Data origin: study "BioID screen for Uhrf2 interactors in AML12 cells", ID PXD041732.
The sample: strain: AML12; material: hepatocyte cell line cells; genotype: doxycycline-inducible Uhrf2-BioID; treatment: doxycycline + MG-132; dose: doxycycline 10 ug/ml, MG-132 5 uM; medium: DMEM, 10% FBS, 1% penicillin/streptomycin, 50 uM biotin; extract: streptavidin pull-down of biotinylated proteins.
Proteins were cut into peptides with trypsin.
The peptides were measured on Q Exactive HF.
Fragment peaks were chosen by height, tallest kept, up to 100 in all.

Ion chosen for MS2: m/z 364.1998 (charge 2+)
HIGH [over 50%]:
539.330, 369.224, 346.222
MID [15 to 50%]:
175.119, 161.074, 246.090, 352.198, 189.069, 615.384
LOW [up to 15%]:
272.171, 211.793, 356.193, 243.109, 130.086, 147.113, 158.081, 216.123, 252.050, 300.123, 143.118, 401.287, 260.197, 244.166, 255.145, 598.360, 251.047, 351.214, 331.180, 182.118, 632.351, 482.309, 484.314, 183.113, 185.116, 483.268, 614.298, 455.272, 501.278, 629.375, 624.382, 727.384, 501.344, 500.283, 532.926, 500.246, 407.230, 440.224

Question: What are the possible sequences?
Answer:
- GMGLPPR, probability 99%

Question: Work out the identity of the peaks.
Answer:
161.074,a2
175.119,y1
189.069,b2
246.090,b3
255.145,y2-NH3
272.171,y2
351.214,y3-H2O
352.198,y3-NH3
369.224,y3
482.309,y4
539.330,y5